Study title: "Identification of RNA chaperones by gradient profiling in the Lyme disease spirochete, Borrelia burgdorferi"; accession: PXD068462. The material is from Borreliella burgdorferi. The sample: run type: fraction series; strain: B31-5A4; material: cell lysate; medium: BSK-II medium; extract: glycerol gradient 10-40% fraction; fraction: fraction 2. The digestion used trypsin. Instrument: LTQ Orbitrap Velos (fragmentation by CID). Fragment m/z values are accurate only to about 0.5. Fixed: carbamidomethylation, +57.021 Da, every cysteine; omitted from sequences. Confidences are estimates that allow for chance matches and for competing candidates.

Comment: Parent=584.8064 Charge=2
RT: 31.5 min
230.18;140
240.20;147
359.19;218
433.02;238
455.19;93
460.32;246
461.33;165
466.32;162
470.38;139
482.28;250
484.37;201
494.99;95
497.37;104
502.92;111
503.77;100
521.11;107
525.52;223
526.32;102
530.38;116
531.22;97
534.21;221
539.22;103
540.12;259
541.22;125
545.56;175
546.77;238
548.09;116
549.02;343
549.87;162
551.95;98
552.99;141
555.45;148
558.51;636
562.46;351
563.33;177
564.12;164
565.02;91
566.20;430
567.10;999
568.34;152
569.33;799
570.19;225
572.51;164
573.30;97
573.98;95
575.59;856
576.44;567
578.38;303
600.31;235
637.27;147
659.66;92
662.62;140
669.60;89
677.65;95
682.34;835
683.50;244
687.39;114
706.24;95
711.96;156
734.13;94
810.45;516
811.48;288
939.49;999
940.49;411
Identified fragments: b2 at 230.18; b3 at 359.19; y8++ or b4-NH3 at 470.38; y4 at 482.28; y5 at 569.33; y5 isotope at 570.19; precursor-H2O++ at 575.59; b5 at 600.31; y6 at 682.34; y6 isotope at 683.50; b6 at 687.39; y7 at 810.45; y7 isotope at 811.48; y8 at 939.49; y8 isotope at 940.49
First choice: TQEKLSSGYR
Est. probability: 90%
Next best: none
PTMs: none
Calculated monoisotopic mass: 1167.5884 Da
Error: +8.4 ppm
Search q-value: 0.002
Protein match: Flagellar filament 41 kDa core protein (fla, P11089)
Taxon: Borreliella burgdorferi
Precursor neutral mass: 1167.598 Da
Order not fixed by the main ion series: T1-Q2, S7-R10